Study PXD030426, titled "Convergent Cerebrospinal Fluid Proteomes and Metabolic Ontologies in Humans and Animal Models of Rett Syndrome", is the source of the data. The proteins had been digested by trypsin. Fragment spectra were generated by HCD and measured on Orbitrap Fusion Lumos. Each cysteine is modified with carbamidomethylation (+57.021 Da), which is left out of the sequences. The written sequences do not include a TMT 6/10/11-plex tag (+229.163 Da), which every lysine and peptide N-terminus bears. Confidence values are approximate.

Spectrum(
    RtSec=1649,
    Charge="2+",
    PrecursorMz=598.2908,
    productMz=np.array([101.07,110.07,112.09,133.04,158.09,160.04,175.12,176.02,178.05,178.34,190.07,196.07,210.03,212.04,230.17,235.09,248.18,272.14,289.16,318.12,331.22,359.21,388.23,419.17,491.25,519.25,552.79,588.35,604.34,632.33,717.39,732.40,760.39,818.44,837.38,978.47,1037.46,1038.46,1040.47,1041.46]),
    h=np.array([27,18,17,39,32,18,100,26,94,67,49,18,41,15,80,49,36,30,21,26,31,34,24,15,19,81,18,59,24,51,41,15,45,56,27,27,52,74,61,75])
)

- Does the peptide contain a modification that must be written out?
  No, none to report.

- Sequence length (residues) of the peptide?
  7 amino acid residues.

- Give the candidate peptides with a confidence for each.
  ECLQTCR (99%)

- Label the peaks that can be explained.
  175.12 = y1, 837.38 = y6, 359.21 = b1, 519.25 = b2, 632.33 = b3, 760.39 = b4, 158.09 = y1-NH3, 318.12 = y2-NH3, 419.17 = y3-NH3, 331.22 = a1, 491.25 = a2, 604.34 = a3, 732.40 = a4, 101.07 = Imm-Q, 112.09 = Imm-R-NH3, 133.04 = Imm-C(cam), 230.17 = whole tag

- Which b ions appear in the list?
  b1, b2, b3 and b4.

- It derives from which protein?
  Protein AMBP (AMBP, P02760, Homo sapiens), residues 276 to 282 (other genes whose proteins hold it: 1).

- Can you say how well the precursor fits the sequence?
  By calculation the m/z is 598.2917, which means an error of -1.5 ppm.